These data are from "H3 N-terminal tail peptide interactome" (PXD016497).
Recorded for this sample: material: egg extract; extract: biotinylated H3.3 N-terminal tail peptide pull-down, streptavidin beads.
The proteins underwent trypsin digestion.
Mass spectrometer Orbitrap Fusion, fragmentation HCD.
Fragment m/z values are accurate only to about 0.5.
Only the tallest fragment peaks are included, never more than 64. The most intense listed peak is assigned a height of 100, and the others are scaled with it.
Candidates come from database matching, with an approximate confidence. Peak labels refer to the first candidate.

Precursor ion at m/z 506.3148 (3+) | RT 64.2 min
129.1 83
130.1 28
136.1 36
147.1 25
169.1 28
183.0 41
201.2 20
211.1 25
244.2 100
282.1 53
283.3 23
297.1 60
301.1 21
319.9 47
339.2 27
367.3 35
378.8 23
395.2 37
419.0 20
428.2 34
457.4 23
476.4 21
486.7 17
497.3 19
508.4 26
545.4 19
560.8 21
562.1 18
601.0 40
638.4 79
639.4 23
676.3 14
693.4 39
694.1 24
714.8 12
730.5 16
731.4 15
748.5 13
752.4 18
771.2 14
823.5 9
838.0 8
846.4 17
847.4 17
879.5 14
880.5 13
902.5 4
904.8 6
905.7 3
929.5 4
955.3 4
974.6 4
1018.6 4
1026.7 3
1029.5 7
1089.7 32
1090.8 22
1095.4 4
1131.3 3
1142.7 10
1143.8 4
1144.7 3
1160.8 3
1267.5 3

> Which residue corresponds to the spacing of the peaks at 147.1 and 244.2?
The separation is 97.1, consistent with proline (P) at residue mass 97.1.

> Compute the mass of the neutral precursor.
1515.923 Da. Working: subtract the proton mass 1.00728 from the m/z, then multiply by 3.

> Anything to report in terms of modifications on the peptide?
No, nothing to report.

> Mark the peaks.
244.2 y(2), 129.1 y(1)-H2O, 638.4 y(6) or b(6), 282.1 b(3)-H2O, 319.9 y(6)^2 or b(6)^2, 693.4 y(13)^2, 428.2 b(4) or y(4), 1089.7 y(10), 339.2 y(3)-H2O, 211.1 b(2)-H2O, 147.1 y(1), 1090.8 y(10) isotope, 201.2 a(2), 545.4 y(10)^2 or b(10)^2, 497.3 a(5) or y(9)^2, 879.5 b(8) or y(8), 1142.7 b(11)-H2O, 1143.8 b(11)-H2O isotope, 1160.8 b(11)

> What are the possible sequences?
#1 MPAQPLKIPIALPK (confident)

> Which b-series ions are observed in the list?
b11.